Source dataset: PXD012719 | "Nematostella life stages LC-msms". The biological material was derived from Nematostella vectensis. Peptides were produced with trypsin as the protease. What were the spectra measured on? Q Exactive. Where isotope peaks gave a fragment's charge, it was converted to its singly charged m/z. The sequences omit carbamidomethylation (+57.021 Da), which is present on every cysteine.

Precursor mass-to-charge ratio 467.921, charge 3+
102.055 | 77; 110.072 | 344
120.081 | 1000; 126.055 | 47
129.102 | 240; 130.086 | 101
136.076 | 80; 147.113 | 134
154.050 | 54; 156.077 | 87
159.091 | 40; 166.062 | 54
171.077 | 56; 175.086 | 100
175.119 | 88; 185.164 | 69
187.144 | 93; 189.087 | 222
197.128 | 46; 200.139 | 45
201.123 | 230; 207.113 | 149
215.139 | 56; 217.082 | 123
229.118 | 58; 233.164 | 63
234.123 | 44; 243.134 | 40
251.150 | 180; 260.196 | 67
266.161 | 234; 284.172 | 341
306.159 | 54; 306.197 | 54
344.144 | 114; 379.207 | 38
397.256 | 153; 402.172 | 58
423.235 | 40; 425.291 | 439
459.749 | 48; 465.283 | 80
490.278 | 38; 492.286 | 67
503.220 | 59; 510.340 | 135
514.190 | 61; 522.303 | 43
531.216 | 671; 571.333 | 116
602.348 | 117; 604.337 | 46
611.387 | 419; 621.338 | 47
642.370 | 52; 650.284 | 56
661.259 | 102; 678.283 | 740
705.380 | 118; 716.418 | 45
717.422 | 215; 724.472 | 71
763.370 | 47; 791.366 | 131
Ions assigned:
102.055 → Imm-E
110.072 → Imm-H
120.081 → Imm-F
129.102 → y1-H2O
130.086 → y1-NH3
147.113 → y1
187.144 → LT-CO internal
197.128 → LT-H2O internal
215.139 → LT internal
251.150 → IH internal
266.161 → y2-H2O
284.172 → y2
306.197 → y5++
397.256 → y3
402.172 → b3
465.283 → TLIH internal
492.286 → y8-NH3++
503.220 → a4
510.340 → y4
514.190 → b4-NH3
531.216 → b4
611.387 → y5
650.284 → a5
661.259 → b5-NH3
678.283 → b5
724.472 → y6
763.370 → a6
791.366 → b6
Rank 1: [Carbamyl]-SRDEFLTLIHK (confidence 85%)
Modified residues: carbamylation on the N-terminus
Elemental formula: C62H100N18O19
Theoretical neutral mass: 1400.7412 Da
Matched intensity: 64%
Backbone bonds with an ion: 8 of 10
From protein: GTP cyclohydrolase 1 (NEMVEDRAFT_v1g199909, A7RNY6)
Species: Nematostella vectensis